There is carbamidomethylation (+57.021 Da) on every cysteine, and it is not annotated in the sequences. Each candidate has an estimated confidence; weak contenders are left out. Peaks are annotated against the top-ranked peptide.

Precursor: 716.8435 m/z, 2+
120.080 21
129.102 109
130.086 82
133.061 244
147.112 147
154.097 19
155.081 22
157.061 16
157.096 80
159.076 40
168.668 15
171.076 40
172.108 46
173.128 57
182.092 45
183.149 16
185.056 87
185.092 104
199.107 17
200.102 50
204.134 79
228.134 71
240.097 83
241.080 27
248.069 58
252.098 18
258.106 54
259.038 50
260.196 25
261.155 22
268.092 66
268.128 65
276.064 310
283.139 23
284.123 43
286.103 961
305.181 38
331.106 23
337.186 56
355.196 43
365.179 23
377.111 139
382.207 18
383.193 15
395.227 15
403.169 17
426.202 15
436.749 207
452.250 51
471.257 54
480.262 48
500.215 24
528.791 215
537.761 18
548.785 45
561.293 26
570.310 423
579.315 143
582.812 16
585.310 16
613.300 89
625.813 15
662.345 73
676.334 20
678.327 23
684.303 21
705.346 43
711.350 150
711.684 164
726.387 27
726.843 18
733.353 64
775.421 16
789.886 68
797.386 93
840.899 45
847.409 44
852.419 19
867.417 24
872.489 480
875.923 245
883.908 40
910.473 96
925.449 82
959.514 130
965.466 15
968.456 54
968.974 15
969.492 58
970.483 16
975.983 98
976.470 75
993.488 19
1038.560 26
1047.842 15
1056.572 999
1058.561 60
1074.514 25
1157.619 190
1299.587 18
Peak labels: 129.102: y1-H2O, 130.086: y1-NH3, 147.112: y1, 157.096: internal PS-CO, 185.092: internal PS, 199.107: internal TP, 248.069: a2, 260.196: y2, 276.064: b2, 377.111: b3, 383.193: internal TPSP, 395.227: internal PSPL, 436.749: y7 2+, 471.257: y8-H2O 2+, 480.262: y8 2+, 500.215: internal PLCQ[Deamidated], 528.791: y9 2+, 570.310: y10-H2O 2+, 579.315: y10 2+, 613.300: internal PLCQ[Deamidated]L, 662.345: y5, 684.303: internal PSPLCQ[Deamidated], 726.387: internal PLCQ[Deamidated]LI, 872.489: y7, 959.514: y8, 1038.560: y9-H2O, 1056.572: y9, 1157.619: y10
Shortlist:
#1 DCTPSPLCQ[Deamidated]LIK (99%)
Elemental formula: C60H101N15O21S2 | Calculated monoisotopic mass: 1431.6738 Da | Intensity explained: 49% | Cleavages seen: 7 of 11 | Source protein: Mucin-2 (MUC2, Q02817) | Precursor neutral mass: 1431.672 Da

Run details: The sample under study is from Homo sapiens. Experimental condition: material: colorectal tissue, microdissected cells (FFPE); clinical group: normal mucosa. Digestion: trypsin. Spectra were acquired by HCD fragmentation.